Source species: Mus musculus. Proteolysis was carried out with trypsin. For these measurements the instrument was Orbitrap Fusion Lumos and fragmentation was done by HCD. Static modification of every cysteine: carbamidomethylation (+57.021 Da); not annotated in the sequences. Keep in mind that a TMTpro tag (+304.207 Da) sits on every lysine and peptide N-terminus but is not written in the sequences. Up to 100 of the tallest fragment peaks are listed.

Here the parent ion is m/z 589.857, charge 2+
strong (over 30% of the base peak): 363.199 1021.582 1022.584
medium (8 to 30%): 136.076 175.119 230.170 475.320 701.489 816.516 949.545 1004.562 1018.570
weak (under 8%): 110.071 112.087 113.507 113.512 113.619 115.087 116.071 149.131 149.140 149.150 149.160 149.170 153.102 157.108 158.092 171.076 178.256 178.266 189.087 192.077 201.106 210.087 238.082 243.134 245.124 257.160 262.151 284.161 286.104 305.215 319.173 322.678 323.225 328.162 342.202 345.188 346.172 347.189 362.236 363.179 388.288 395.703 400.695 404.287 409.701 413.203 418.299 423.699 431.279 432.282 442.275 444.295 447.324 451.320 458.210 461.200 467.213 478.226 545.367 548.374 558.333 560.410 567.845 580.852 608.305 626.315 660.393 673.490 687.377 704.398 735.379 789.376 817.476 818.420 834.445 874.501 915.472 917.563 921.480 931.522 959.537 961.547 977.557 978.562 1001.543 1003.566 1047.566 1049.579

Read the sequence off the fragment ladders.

Given a precursor m/z of 589.857 and a charge of 2+, the neutral mass equals 1177.699 Da.

y ions: C-terminus first, starting mass water plus a proton (19.018):
y1 175.119: +156.101 = R
y2 262.151: +87.032 = S
y3 363.199: +101.048 = T
y4 478.226: +115.027 = D
y6 704.398: +226.172 = a gap consistent with L/I + L/I
y7 817.476: +113.078 = L/I
Remainder from the last y ion to MH+: 361.23 = G with the terminal +304.21

b ladder (N-terminus first), start = proton (1.007):
b1 362.236: +361.229 = G with the terminal +304.21
b2 475.320: +113.084 = L/I
b4 701.489: +226.169 = a gap consistent with L/I + L/I
b5 816.516: +115.027 = D
b6 917.563: +101.047 = T
MH+ minus water minus the last b ion: 243.13 = a gap that could be R + S

Partial sequence: GL[226.169 Da]DTSR. L = Leu or Ile.

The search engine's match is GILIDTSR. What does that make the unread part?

LI accounts for the 226.169 gap (calc. 226.168).
The peptide's calculated mass is 1177.699 Da.

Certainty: secure
What each peak is:
  363.199 y3
  816.516 b5
  175.119 y1
  475.320 b2
  701.489 b4
  580.852 precursor-18^2
  245.124 y2-17
  362.236 b1
  158.092 y1-17
  345.188 y3-18
  478.226 y4
  262.151 y2
  305.215 cleaved tag
  704.398 y6
  447.324 a2
  461.200 y4-17
  817.476 y7
  346.172 y3-17
  112.087 imm R-17
  342.202 internal-LID
  917.563 b6
  673.490 a4
  560.410 a3
  157.108 y1-18